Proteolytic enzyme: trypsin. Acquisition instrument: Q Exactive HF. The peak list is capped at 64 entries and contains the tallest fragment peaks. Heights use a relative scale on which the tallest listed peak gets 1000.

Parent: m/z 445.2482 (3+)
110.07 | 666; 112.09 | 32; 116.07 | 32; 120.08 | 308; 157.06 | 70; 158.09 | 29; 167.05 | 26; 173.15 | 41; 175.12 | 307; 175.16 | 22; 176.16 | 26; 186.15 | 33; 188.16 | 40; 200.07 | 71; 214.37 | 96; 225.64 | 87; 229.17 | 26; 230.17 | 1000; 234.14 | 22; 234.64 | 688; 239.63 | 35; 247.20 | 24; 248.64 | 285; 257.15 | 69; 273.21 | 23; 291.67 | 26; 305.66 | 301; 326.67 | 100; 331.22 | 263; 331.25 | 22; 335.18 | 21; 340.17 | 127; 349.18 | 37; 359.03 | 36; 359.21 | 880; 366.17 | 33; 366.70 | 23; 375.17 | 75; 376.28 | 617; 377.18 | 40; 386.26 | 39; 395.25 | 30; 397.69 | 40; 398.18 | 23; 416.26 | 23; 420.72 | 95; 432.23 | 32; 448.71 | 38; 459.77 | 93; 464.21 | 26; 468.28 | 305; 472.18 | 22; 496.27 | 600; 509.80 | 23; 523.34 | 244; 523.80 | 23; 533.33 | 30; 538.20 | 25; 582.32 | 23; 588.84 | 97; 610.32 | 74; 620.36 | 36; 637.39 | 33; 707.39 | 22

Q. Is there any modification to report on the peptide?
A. Yes. Present: a TMT 6/10/11-plex tag on the N-terminus and a TMT 6/10/11-plex tag on K7.

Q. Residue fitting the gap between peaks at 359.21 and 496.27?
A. Gap 137.06: histidine (H), residue mass 137.06.

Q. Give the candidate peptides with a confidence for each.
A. (tmt)-EHNSNFK(tmt) - confident, 99%

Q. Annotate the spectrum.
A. 110.07 is H immonium; 120.08 is F immonium; 230.17 is whole tag; 239.63 is b2-H2O²⁺; 248.64 is b2²⁺; 305.66 is b3²⁺; 331.22 is a1; 340.17 is b4-H2O²⁺; 349.18 is b4²⁺; 359.21 is b1; 376.28 is y1; 397.69 is b5-NH3²⁺; 468.28 is a2; 496.27 is b2; 523.34 is y2; 582.32 is a3; 610.32 is b3; 620.36 is y3-NH3; 637.39 is y3; 707.39 is y4-NH3

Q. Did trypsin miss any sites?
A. None present.

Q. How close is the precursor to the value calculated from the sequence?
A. A theoretical m/z of 445.2470 puts the error at +2.7 ppm.

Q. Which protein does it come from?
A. Beta-sarcoglycan (Sgcb, P82349), residues 37 to 43.